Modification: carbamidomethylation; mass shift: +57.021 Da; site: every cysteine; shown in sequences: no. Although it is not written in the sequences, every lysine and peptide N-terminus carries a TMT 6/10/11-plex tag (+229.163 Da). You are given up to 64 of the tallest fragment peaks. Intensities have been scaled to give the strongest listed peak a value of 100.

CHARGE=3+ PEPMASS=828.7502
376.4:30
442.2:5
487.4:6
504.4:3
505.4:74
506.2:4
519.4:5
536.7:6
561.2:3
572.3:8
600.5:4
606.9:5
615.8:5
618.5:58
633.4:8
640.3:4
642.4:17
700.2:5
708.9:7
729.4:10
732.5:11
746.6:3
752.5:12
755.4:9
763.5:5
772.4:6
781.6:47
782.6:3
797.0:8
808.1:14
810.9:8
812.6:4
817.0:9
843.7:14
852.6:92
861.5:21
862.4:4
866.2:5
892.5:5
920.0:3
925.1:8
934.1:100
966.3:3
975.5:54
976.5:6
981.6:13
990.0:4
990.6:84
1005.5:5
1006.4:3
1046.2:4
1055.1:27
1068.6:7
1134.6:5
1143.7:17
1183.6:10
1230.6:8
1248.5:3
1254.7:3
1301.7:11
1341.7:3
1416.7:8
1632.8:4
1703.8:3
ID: M[Oxidation]AANVENPASADSEAYIEK (99%)
Modified residues: oxidation on M1
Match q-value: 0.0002
Neutral mass: 2483.229 Da
Residues whose order the peaks leave open: M1-A3, P8-A9
Peak annotations:
376.4	y1+
487.4	y2-H2O+
505.4	y2+
506.2	y2+ isotope
519.4	b3+
572.3	b9++
600.5	y3-H2O+
606.9	b10-H2O++
615.8	b10++
618.5	y3+
633.4	b4+
642.4	b11-H2O++
708.9	b12++
732.5	b5+
746.6	y12-H2O++
752.5	b13++
755.4	y12++
763.5	y4-H2O+
781.6	y4+
782.6	y4+ isotope
808.1	b14-H2O++
812.6	y13++
817.0	b14++
843.7	b15-H2O++
852.6	y5+
861.5	b6+
862.4	b6+ isotope
925.1	b16-H2O++
934.1	b16++
975.5	b7+
976.5	b7+ isotope
981.6	y6+
990.6	b17++
1068.6	y7+
1143.7	b9+
1183.6	y8+
1230.6	b10+
1254.7	y9+
1301.7	b11+
1341.7	y10+
1416.7	b12+
1632.8	b14+
1703.8	b15+

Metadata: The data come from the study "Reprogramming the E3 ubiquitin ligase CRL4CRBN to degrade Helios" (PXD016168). The sample under study is from Homo sapiens. Digested with trypsin. Mass spectrometer: Orbitrap Fusion Lumos. Fragmentation method: CID. MS2 resolution: low (0.5 m/z tolerance).